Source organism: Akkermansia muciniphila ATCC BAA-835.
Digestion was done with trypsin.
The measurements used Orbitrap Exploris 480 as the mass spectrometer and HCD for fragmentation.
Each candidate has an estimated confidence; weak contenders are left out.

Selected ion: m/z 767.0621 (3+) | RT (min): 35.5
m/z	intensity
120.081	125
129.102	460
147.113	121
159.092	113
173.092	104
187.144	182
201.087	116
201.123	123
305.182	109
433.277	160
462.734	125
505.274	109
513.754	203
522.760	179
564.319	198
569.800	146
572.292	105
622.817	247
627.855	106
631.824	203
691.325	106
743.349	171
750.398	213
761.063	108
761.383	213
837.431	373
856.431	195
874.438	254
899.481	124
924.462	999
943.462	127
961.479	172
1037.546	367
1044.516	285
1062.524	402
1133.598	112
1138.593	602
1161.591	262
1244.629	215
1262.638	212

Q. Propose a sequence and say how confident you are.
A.
1. EAAERFGISTVTISSWMKASK | very high

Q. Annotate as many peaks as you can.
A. immonium F 120.081 | y1-H2O 129.102 | y1 147.113 | immonium W 159.092 | a2 173.092 | b2 201.087 | internal IS 201.123 | y3 305.182 | y4 433.277 | y8++ 462.734 | b10-H2O++ 522.760 | y5 564.319 | y10++ 569.800 | b11-H2O++ 572.292 | b12-H2O++ 622.817 | b12++ 631.824 | b7-H2O 743.349 | y6 750.398 | p-H2O+++ 761.063 | p-NH3+++ 761.383 | y7 837.431 | b8-H2O 856.431 | b8 874.438 | y8 924.462 | b9-H2O 943.462 | b9 961.479 | y9 1037.546 | b10-H2O 1044.516 | b10 1062.524 | a11 1133.598 | y10 1138.593 | b11 1161.591 | b12-H2O 1244.629 | b12 1262.638

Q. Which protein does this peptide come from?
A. Transposase IS3/IS911 family protein (Amuc_0127, B2ULS7), residues 39 to 59.

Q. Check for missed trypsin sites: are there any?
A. Yes, 2: after R5 and K18.

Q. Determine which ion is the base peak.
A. Ion: y8. m/z: 924.462. Corresponds to the last 8 residues (SSWMKASK), charge 1+.